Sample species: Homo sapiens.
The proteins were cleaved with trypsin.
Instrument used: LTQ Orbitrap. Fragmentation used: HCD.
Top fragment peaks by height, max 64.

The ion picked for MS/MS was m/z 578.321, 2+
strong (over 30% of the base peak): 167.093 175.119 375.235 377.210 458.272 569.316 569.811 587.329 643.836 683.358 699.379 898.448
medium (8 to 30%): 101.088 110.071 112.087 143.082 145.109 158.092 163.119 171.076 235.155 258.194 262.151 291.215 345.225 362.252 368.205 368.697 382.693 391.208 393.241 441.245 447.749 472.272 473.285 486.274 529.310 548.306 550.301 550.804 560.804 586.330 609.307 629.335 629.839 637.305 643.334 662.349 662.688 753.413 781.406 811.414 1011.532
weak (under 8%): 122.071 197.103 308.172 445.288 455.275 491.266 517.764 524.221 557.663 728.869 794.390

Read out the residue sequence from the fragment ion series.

The precursor has m/z 578.321 and charge 2+, which gives a neutral mass of 1154.627 Da.

y series, read from the C-terminus, starting from water plus a proton (19.018):
y1 175.119: +156.101 = R
y2 262.151: +87.032 = S
y3 375.235: +113.084 = L/I
y4 569.316: +194.081 = H(+57.02)
y5 683.358: +114.042 = N
y6 811.414: +128.056 = Q
y7 898.448: +87.034 = S
What is left from the last y ion to MH+: 257.19 = L/I with the terminal +144.10

b series, read from the N-terminus, starting from a proton (1.007):
b1 258.194: +257.187 = L/I with the terminal +144.10
b2 345.225: +87.031 = S
b3 473.285: +128.060 = Q
b4 587.329: +114.044 = N
b5 781.406: +194.077 = H(+57.02)
Going from the last b ion to the whole peptide (MH+ minus water): 356.22 = an unassigned stretch

The matching sequence is (+144.10)-LSQNH(+57.02)ISR, which has a calculated mass of 1154.628 Da. The masses do not tell L from I, so that choice is not read from the ladders.

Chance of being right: 90%
Matched peaks:
110.07  H immonium
112.09  R-NH3 immonium
145.11  tag ion
158.09  y1-NH3
175.12  y1
258.19  b1
262.15  y2
345.23  b2
375.24  y3
382.69  b5-NH3 2+
391.21  b5 2+
445.29  a3
447.75  b6 2+
455.28  b3-H2O
473.29  b3
491.27  b7 2+
524.22  internal SQNH(+57.02)
569.32  y4
569.81  p-NH3 2+
587.33  b4
683.36  y5
753.41  a5
781.41  b5
794.39  y6-NH3
811.41  y6
898.45  y7